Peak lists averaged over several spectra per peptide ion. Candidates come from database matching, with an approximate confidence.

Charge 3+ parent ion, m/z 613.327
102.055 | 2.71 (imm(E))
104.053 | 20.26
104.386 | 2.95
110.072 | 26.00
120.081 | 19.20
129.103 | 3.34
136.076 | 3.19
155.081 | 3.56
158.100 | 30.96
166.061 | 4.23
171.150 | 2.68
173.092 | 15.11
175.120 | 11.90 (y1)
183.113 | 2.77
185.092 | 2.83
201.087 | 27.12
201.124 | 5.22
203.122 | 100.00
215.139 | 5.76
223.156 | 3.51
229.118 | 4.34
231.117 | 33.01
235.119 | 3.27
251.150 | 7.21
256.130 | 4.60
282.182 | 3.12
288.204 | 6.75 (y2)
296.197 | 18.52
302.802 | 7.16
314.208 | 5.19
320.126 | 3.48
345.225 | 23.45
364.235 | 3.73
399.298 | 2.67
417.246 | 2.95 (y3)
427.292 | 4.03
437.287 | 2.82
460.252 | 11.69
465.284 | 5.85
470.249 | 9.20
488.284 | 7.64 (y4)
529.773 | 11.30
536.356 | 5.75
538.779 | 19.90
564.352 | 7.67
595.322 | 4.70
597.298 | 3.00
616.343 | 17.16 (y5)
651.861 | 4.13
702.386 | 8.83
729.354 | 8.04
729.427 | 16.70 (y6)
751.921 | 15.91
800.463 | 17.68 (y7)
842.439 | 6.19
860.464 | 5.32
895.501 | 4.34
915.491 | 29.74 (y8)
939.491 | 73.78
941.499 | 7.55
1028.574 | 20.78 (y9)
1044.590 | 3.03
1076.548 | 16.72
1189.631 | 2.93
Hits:
* E(pyro)LDAAKAELDALQAEIR (very strong, 99%)
Mods: cyclisation to pyroglutamate on E1; Intensity explained: 17%; Bond coverage: 9 of 16; Species: Escherichia coli

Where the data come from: The sample is from Escherichia coli. Fragmentation used: HCD.